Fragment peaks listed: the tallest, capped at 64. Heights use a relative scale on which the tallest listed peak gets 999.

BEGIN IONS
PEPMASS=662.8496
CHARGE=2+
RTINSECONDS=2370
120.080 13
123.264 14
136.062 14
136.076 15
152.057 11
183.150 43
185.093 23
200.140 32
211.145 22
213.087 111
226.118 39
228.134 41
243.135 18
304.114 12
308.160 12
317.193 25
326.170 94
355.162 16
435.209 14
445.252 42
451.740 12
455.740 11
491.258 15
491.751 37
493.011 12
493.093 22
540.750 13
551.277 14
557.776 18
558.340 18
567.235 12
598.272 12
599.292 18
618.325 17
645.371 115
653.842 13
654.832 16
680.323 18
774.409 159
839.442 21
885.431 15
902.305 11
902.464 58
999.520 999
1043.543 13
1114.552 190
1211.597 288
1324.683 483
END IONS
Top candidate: LPDPQESIQRAA
Chance of being right: 0.99
Formula: C56H93N17O20; Matched intensity: 89%; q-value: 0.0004; Precursor neutral mass: 1323.685 Da; Stretches of unproven order: R10-A11
Fragment matches: 999.520 = y9, 1324.683 = parent, 1211.597 = y11, 1114.552 = y10, 774.409 = y7, 645.371 = y6, 213.087 = internal-PD, 326.170 = b3, 902.464 = y8, 183.150 = a2, 445.252 = y4, 226.118 = internal-PQ, 491.751 = y9-NH3^2, 317.193 = y3, 185.093 = internal-PD-CO, 211.145 = b2, 557.776 = y10^2, 558.340 = y5, 680.323 = b6, 618.325 = b11^2, 355.162 = internal-PQE, 885.431 = y8-NH3, 491.258 = y9-H2O^2, 551.277 = b5, 653.842 = parent-H2O^2, 308.160 = b3-H2O, 451.740 = y8^2

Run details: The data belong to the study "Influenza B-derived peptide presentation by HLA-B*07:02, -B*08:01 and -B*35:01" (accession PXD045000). The specimen is from Homo sapiens. Experimental condition: strain: C1R.B*35:01; material: B-lymphoblastoid cells; genotype: transfected with HLA-B*35:01; treatment: uninfected; extract: HLA class I peptides immunopurified with W6/32 antibody; fraction: pool 4. Which protease was used? None; the peptides were measured undigested. The peptides were measured on Q Exactive.